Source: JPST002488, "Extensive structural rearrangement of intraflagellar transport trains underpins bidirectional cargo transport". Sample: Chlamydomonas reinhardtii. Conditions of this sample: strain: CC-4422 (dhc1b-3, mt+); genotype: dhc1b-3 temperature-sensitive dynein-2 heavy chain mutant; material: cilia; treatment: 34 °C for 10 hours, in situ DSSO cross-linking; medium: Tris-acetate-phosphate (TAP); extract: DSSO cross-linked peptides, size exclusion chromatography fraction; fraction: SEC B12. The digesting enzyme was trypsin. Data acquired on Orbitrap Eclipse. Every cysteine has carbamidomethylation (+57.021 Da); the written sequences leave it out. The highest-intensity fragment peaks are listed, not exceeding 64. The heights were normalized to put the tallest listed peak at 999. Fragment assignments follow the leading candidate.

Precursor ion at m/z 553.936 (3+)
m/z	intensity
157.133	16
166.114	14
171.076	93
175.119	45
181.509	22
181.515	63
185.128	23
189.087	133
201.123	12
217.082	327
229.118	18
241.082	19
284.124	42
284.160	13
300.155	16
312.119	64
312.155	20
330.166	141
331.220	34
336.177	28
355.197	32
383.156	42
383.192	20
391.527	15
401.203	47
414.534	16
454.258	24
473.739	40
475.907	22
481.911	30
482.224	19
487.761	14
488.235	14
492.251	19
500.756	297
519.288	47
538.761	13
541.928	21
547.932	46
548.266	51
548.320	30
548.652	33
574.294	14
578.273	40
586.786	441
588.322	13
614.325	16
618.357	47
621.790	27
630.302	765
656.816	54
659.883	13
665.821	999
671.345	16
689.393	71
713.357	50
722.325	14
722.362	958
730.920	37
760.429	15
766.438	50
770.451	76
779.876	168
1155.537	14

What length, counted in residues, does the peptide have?
A total of 14 residues.

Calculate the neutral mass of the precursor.
1658.786 Da, obtained as 3 × (m/z − 1.00728).

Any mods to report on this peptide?
None to report.

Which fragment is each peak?
- int LA-CO, 157.133
- y2^2+, 166.114
- y1, 175.119
- int LA, 185.128
- a2, 189.087
- int DL-CO, 201.123
- b2, 217.082
- int DL, 229.118
- int DLA, 300.155
- b3-H2O, 312.155
- b3, 330.166
- y2, 331.220
- b4-H2O, 383.192
- b4, 401.203
- y7^2+, 473.739
- y12^3+, 481.911
- b5, 488.235
- p-H2O^3+, 547.932
- p-H2O^3+ isotope, 548.266
- y9-NH3^2+, 578.273
- y9^2+, 586.786
- y4, 588.322
- y10-NH3^2+, 621.790
- y10^2+, 630.302
- y11-H2O^2+, 656.816
- y11^2+, 665.821
- y12-H2O^2+, 713.357
- y12^2+, 722.362
- y13^2+, 779.876
- y9-NH3, 1155.537

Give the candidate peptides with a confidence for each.
TDLASPETQEQERR
Certainty: high, 99%